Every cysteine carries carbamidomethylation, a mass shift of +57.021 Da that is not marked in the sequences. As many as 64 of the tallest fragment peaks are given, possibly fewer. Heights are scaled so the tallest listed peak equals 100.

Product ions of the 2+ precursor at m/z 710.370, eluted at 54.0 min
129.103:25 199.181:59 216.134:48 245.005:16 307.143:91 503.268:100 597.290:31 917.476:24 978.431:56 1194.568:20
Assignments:
ion	m/z
y2	307.143
y4	503.268
y8	978.431
y10^2+	597.290
b8	917.476
y1-18	129.103
a2	199.181
int SK	216.134
Putative peptide: LLSKNETMPVCK (90%)
Mods: only the fixed ones; Calculated mass: 1418.7262 Da; Matched intensity: 92%; Order not shown by the fragments: S3-K4, N5-M8, P9-V10, C11-K12

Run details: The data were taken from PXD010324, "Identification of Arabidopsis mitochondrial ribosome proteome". Sample: Arabidopsis thaliana. The study defines the protein composition of the Arabidopsis mitochondrial ribosome. Mitoribosomes were immunopurified from flower mitochondria of an rPPR1-HA line under different KCl concentrations, in triplicate. Monosomes from wild-type cell-culture mitochondria were also separated on sucrose gradients. The digestion used trypsin. Measurements were performed with Q Exactive as the instrument.